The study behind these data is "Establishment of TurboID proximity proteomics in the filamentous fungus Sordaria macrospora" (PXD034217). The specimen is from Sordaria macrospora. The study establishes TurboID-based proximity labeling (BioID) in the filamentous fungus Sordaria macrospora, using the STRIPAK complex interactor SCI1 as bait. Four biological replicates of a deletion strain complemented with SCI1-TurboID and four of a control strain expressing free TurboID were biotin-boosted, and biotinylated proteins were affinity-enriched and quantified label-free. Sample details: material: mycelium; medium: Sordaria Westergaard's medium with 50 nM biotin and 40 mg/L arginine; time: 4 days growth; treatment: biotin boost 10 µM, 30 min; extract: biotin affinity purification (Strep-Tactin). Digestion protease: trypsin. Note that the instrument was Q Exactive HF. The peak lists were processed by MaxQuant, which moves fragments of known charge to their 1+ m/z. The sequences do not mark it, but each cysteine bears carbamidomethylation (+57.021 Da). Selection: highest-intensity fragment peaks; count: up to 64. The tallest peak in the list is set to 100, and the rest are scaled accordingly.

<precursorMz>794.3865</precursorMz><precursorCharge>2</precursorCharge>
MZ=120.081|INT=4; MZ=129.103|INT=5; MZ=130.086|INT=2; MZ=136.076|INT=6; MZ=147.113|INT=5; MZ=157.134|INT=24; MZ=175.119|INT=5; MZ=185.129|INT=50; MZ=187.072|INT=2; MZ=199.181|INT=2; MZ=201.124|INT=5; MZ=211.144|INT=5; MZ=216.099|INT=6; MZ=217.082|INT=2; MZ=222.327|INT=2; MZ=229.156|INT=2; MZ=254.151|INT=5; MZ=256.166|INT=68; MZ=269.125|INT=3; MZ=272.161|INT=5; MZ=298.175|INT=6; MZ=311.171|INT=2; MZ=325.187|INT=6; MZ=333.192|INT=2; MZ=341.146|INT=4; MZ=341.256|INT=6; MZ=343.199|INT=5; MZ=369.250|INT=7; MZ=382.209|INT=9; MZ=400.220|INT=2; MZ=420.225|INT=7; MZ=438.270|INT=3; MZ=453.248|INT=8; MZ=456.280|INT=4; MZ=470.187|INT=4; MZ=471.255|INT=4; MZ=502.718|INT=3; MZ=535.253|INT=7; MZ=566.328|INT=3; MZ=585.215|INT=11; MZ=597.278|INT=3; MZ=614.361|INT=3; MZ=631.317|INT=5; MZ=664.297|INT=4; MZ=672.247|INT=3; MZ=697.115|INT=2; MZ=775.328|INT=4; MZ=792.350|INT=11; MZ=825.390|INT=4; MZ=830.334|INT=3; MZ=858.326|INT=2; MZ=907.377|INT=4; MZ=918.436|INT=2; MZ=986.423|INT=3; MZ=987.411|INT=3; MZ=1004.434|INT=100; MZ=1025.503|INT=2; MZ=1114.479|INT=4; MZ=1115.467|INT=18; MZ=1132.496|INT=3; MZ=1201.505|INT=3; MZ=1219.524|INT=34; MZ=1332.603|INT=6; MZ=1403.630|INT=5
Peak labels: 147.113: y1+ +K, 333.192: y2+ +W, 420.225: y3+ +S, 535.253: y4+ +D, 664.297: y5+ +E, 792.350: y6+ +Q, 907.377: y7+ +D, 1004.434: y8+ +P, 502.718: y8++, 1132.496: y9+ +Q, 1219.524: y10+ +S, 1332.603: y11+ +L, 1403.630: y12+ +A, 185.129: b2+ +AL, 256.166: b3+ +A, 369.250: b4+ +L, 456.280: b5+ +S, 129.103: y1-H2O+, 130.086: y1-NH3+, 775.328: y6-NH3+, 986.423: y8-H2O+, 987.411: y8-NH3+, 1114.479: y9-H2O+, 1115.467: y9-NH3+, 1201.505: y10-H2O+, 438.270: b5-H2O+, 566.328: b6-H2O+, 157.134: a2+, 341.256: a4+, 201.124: int LS, 216.099: int SQ, 254.151: int ALS-H2O, 272.161: int ALS, 341.146: int QPD, 400.220: int ALSQ, 470.187: int PDQE, 585.215: int PDQED, 672.247: int PDQEDS
Potential peptides:
1) ALALSQPDQEDSWK 99%
Mods: none
Elemental formula: C69H106N18O25
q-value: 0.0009
Protein: HECT-type E3 ubiquitin transferase (SMACR_06263, A0A8S8ZDN5)
Residues: 265-278
Observed mass: 1586.758 Da
Stretches of unproven order: A1-L2